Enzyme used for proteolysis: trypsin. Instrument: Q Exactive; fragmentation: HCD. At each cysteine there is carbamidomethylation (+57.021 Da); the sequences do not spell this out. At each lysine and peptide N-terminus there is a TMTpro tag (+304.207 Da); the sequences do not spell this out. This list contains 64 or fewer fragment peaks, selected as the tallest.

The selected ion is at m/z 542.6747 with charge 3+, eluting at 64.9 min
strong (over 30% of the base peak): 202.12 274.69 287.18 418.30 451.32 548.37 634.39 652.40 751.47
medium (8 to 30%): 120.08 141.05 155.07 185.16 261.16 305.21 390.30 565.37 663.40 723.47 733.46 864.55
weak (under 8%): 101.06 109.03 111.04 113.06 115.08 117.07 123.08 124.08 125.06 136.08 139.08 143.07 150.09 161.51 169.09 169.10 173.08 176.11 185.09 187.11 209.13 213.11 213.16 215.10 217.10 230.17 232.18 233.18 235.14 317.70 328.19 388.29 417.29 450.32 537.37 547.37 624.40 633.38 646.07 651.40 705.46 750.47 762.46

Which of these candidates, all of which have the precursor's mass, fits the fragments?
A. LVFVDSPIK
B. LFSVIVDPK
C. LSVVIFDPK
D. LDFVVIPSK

Option B: LFSVIVDPK. The matched b and y ions number 2 for A, 10 for B, 5 for C and 2 for D.

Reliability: confident, 99%
Labelled peaks: {"451.32": "y1", "548.37": "y2", "274.69": "y2(2+)", "663.40": "y3", "762.46": "y4", "418.30": "b1", "565.37": "b2", "652.40": "b3", "751.47": "b4", "864.55": "b5", "634.39": "b3-18", "733.46": "b4-18", "390.30": "a1", "537.37": "a2", "624.40": "a3", "723.47": "a4", "169.10": "int. SV-18", "185.16": "int. VI-28", "187.11": "int. SV", "213.16": "int. VI", "215.10": "int. VD", "328.19": "int. IVD", "120.08": "imm F", "305.21": "tag ion"}